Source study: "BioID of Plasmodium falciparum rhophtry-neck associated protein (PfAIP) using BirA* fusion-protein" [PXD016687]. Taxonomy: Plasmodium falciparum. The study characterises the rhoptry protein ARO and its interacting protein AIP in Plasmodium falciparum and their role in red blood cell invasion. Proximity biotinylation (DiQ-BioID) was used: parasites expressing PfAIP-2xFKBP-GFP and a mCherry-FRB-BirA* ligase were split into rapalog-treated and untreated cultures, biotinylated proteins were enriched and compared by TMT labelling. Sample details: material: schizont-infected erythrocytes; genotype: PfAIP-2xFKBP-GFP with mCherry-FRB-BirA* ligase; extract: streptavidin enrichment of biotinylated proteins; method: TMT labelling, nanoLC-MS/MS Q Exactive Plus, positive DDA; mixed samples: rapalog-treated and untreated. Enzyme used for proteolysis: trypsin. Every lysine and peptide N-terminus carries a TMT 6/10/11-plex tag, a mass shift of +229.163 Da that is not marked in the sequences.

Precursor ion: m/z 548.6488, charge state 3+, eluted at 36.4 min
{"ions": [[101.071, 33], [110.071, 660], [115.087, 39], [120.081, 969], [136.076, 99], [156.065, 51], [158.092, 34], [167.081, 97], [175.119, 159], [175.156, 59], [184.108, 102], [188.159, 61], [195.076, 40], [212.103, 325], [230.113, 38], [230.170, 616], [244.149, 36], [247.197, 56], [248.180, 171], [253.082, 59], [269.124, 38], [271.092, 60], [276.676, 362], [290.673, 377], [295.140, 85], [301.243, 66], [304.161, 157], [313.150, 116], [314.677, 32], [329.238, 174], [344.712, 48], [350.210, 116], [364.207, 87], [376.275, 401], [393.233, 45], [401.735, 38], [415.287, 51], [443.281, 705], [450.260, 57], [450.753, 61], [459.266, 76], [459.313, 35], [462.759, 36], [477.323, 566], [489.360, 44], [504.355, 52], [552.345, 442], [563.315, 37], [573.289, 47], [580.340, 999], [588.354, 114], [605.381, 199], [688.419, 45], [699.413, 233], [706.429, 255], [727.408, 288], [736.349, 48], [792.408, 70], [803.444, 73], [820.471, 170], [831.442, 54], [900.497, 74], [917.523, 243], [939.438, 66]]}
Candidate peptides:
1. VNHFPNTQTK (99%)
Modified residues: only the fixed ones; Calculated monoisotopic mass: 1642.9197 Da; Precursor error: +3.0 ppm; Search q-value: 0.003; Protein match: Uncharacterized protein (PF3D7_1036900, A0A143ZYL5); Protein's organism: Plasmodium falciparum; Residues whose order the peaks leave open: none
Assigned peaks: Q immonium at 101.071, H immonium at 110.071, F immonium at 120.081, PN-28 internal at 184.108, PN internal at 212.103, TQ internal at 230.113, tag ion at 230.170, b3^2 at 290.673, PNT-18 internal at 295.140, a1 at 301.243, PNT internal at 313.150, b1 at 329.238, y4-18^2 at 344.712, b4^2 at 364.207, y1 at 376.275, y5-18^2 at 401.735, a2 at 415.287, b2 at 443.281, y6-18^2 at 450.260, y6-17^2 at 450.753, y6^2 at 459.266, y2-18 at 459.313, y2 at 477.323, a3 at 552.345, b3-17 at 563.315, b3 at 580.340, y3-17 at 588.354, y3 at 605.381, y4-18 at 688.419, a4 at 699.413, y4 at 706.429, b4 at 727.408, y5-17 at 803.444, y5 at 820.471, y6-17 at 900.497, y6 at 917.523